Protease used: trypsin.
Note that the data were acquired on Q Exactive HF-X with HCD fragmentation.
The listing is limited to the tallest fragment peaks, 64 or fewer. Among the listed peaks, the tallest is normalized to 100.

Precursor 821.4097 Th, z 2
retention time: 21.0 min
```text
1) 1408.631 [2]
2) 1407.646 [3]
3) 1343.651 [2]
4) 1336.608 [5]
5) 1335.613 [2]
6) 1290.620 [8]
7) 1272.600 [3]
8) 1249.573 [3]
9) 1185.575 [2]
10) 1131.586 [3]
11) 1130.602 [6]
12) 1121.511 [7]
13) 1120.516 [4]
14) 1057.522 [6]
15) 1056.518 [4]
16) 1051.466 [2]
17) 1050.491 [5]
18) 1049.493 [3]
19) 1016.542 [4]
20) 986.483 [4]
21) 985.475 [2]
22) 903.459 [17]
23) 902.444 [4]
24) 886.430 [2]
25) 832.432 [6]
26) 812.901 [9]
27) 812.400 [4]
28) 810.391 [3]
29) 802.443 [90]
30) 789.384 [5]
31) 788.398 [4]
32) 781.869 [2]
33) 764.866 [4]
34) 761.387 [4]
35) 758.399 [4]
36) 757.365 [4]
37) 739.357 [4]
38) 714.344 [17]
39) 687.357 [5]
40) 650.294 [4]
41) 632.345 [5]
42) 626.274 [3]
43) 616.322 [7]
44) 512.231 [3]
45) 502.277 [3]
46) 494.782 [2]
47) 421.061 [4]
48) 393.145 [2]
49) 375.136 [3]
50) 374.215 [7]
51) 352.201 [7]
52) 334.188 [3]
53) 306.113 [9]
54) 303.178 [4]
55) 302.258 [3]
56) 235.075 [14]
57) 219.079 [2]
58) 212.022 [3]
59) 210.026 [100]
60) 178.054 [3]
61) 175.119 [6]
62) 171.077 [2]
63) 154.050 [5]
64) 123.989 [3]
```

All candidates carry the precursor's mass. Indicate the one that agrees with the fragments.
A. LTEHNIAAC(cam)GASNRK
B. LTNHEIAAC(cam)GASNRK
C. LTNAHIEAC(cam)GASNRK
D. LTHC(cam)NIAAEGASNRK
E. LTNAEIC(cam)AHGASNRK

The answer is D. b and y ions matched: 3 for A, 3 for B, 3 for C, 14 for D and 3 for E.

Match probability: 99%
Matched peaks: b3-18 334.19 | b3 352.20 | b4 512.23 | b5 626.27 | y6 632.35 | y13^2 714.34 | b6 739.36 | y7 761.39 | y14^2 764.87 | b7 810.39 | prec-18^2 812.40 | prec-17^2 812.90 | y8 832.43 | y9-17 886.43 | y9 903.46 | y10 1016.54 | b10-18 1049.49 | b11-18 1120.52 | b11-17 1121.51 | y11 1130.60 | y12-18 1272.60 | y12 1290.62